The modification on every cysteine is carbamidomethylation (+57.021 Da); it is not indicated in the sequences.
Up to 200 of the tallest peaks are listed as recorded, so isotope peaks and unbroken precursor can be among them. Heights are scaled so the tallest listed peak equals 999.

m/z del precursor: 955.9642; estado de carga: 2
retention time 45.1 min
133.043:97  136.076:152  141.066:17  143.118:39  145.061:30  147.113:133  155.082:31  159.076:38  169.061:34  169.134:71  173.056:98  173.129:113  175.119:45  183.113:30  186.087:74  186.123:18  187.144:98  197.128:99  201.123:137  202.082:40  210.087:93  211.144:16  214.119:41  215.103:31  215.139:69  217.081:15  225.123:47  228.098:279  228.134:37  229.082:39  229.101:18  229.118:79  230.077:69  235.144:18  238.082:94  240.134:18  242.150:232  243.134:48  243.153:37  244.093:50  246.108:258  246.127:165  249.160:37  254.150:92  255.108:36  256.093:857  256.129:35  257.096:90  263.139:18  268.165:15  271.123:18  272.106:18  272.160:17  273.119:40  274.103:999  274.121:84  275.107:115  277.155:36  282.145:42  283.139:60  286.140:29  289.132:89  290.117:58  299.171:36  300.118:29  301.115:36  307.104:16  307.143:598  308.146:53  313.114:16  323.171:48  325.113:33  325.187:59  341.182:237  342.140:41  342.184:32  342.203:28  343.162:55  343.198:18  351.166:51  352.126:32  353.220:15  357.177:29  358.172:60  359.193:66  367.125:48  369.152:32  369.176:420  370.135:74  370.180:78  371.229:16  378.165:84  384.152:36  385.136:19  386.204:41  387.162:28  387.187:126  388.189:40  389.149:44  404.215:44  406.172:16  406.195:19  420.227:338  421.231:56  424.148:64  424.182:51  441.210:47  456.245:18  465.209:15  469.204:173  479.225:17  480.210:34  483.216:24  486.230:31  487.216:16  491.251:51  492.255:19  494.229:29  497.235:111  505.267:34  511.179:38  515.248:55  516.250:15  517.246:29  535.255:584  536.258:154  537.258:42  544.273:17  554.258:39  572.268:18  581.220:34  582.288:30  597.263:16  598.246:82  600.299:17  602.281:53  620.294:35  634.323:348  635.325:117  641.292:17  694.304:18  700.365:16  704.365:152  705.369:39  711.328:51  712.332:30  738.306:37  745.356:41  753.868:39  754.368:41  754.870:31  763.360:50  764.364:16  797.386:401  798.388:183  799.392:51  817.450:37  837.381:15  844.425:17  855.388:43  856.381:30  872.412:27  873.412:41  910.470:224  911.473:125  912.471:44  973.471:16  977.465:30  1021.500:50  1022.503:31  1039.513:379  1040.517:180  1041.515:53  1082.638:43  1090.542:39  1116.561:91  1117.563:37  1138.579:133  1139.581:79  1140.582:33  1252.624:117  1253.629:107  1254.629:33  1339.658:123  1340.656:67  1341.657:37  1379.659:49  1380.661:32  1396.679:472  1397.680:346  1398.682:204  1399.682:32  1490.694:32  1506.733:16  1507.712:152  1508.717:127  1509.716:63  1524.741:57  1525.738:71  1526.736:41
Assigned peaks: y1 = 147.113, y2 = 307.143, y3 = 420.227, y4 = 535.255, y5 = 634.323, y6 = 797.386, y7 = 910.470, y8 = 1039.513, y9 = 1138.579, y10 = 1252.624, y11 = 1339.658, y12 = 1396.679, y13 = 1524.741, b2 = 173.056, b3 = 274.103, b4 = 387.187, b5 = 515.248, b6 = 572.268, b9 = 872.412, y2-H2O = 289.132, y2-NH3 = 290.117, y4-H2O = 517.246, y8-H2O = 1021.500, y12-NH3 = 1379.659, y13-H2O = 1506.733, y13-NH3 = 1507.712, y13-H2O(2+) = 753.868, b3-H2O = 256.093, b4-H2O = 369.176, b5-H2O = 497.235, b6-H2O = 554.258, b7-H2O = 641.292, b9-NH3 = 855.388, a2 = 145.061, a3 = 246.108, a4 = 359.193, a6 = 544.273, internal-GT-H2O = 141.066, internal-GT = 159.076, internal-QG = 186.087, internal-NV-CO = 186.123, internal-TL-CO = 187.144, internal-TL-H2O = 197.128, internal-VE-CO = 201.123, internal-SN = 202.082, internal-NV = 214.119, internal-VD = 215.103, internal-TL = 215.139, internal-EL-H2O = 225.123, internal-VE = 229.118, internal-YV-CO = 235.144, internal-LQ = 242.150, internal-EL = 243.134, internal-LC-CO = 246.127, internal-LY-CO = 249.160, internal-GTL-H2O = 254.150, internal-QGS-H2O = 255.108, internal-YV = 263.139, internal-GTL = 272.160, internal-QGS = 273.119, internal-LC = 274.121, internal-LY = 277.155, internal-LQG = 299.171, internal-TLQ-H2O = 325.187, internal-VEL = 342.203, internal-NVE = 343.162, internal-TLQ = 343.198, internal-GSNV = 358.172, internal-YVD = 378.165, internal-LQGS = 386.204, internal-QGSN = 387.162, internal-ELY-H2O = 388.189, internal-DLC = 389.149, internal-ELY = 406.195, internal-NVEL = 456.245, internal-LYVD = 491.251, internal-VELY = 505.267, imm C(cam) = 133.043, imm Y = 136.076, internal-LQ 13C = 243.153, b3-H2O 13C = 257.096, b3 13C = 275.107, y2 13C = 308.146, b4-H2O 13C = 370.180, y3 13C = 421.231, internal-LYVD 13C = 492.255, b5 13C = 516.250, y4 13C = 536.258, y4 13C2 = 537.258, y5 13C = 635.325, y13-H2O(2+) 13C = 754.368, y13-H2O(2+) 13C2 = 754.870, y6 13C = 798.388, y6 13C2 = 799.392, y7 13C = 911.473, y7 13C2 = 912.471, y8-H2O 13C = 1022.503, y8 13C = 1040.517, y8 13C2 = 1041.515, y9 13C = 1139.581, y9 13C2 = 1140.582, y10 13C = 1253.629, y10 13C2 = 1254.629, y11 13C = 1340.656, y11 13C2 = 1341.657, y12-NH3 13C = 1380.661, y12 13C = 1397.680, y12 13C2 = 1398.682, y12 13C3 = 1399.682, y13-NH3 13C = 1508.717, y13-NH3 13C2 = 1509.716, y13 13C = 1525.738, y13 13C2 = 1526.736
Peptide call: DGTLQGSNVELYVDLCK
How sure: 99%
PTMs: only the fixed ones | Elemental formula: C81H131N21O30S | Monoisotopic mass: 1909.9091 Da | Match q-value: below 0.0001 | Protein: 1-(5-phosphoribosyl)-5-[(5-phosphoribosylamino)methylideneamino] imidazole-4-carboxamide isomerase (hisA, B6EJ92) | Species: Aliivibrio salmonicida | Neutral mass: 1909.914 Da

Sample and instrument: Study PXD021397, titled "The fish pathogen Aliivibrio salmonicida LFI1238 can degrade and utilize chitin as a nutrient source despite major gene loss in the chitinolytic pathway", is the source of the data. The sample was sourced from Aliivibrio salmonicida LFI1238. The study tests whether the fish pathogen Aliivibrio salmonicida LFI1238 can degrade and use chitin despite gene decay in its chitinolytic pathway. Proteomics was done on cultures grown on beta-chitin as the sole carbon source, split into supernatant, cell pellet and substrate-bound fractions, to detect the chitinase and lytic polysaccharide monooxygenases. The protease here was trypsin. Which instrument and fragmentation? Q Exactive and HCD.